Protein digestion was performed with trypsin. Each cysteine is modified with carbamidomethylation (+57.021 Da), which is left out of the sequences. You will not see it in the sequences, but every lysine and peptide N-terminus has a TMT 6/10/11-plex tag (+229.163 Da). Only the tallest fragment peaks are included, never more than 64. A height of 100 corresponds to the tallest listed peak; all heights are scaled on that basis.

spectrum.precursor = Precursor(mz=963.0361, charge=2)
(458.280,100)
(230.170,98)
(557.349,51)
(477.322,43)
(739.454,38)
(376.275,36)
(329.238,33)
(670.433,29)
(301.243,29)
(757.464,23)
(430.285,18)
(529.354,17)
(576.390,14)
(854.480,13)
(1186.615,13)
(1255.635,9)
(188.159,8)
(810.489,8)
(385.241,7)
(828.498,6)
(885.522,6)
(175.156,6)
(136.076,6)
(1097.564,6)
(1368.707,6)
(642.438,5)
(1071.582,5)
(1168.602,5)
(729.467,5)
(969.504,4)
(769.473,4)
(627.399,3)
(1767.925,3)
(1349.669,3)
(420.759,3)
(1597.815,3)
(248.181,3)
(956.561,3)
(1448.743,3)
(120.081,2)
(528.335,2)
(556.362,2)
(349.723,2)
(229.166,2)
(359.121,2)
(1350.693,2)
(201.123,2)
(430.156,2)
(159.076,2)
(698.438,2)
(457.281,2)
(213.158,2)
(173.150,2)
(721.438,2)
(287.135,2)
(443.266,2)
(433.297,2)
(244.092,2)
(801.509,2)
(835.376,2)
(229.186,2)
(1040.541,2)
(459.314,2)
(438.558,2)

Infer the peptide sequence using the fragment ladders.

For the precursor at m/z 963.0361 in charge state 2+, the neutral mass is 1924.058 Da.

With water plus a proton (19.018) as the starting point, the y ladder from the C-terminus reads:
y1 376.275: +357.257 = K(+229.16)
y2 477.322: +101.047 = T
y3 576.390: +99.068 = V
y4 739.454: +163.064 = Y
y5 854.480: +115.026 = D
y6 969.504: +115.024 = D
y7 1040.541: +71.037 = A
y8 1097.564: +57.023 = G
y9 1168.602: +71.038 = A
y10 1255.635: +87.033 = S
y11 1368.707: +113.072 = L/I
MH+ exceeds the last y ion by 556.36, corresponding to residues not identified by this step

b-ion ladder, read starting at the N-terminus, from a single proton (1.007):
b1 329.238: +328.231 = V with the terminal +229.16
b2 458.280: +129.042 = E
b3 557.349: +99.069 = V
b4 670.433: +113.084 = L/I
b5 757.464: +87.031 = S
b6 828.498: +71.034 = A
b7 885.522: +57.024 = G
b8 956.561: +71.039 = A
b9 1071.582: +115.021 = D
b10 1186.615: +115.033 = D
b11 1349.669: +163.054 = Y
b12 1448.743: +99.074 = V
Delta mass, final b ion to full peptide (MH+ minus water): 458.31 = a gap (could be K(+229.16) + T, in either order)

We match the spectrum to VEVLSAGADDYVTK, calculated mass 1924.056 Da. These steps cannot tell L from I.

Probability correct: 99%
Fragment matches: 136.076 -> Y immonium, 159.076 -> internal SA, 201.123 -> internal LS, 213.158 -> internal VL, 230.170 -> tag ion, 244.092 -> internal GAD, 287.135 -> internal SAGA, 301.243 -> a1, 329.238 -> b1, 359.121 -> internal GADD, 376.275 -> y1, 430.285 -> a2, 458.280 -> b2, 459.314 -> y2-H2O, 477.322 -> y2, 529.354 -> a3, 557.349 -> b3, 576.390 -> y3, 642.438 -> a4, 670.433 -> b4, 721.438 -> y4-H2O, 729.467 -> a5, 739.454 -> y4, 757.464 -> b5, 810.489 -> b6-H2O, 828.498 -> b6, 854.480 -> y5, 885.522 -> b7, 956.561 -> b8, 969.504 -> y6, 1040.541 -> y7, 1071.582 -> b9, 1097.564 -> y8, 1168.602 -> y9, 1186.615 -> b10, 1255.635 -> y10, 1349.669 -> b11, 1368.707 -> y11, 1448.743 -> b12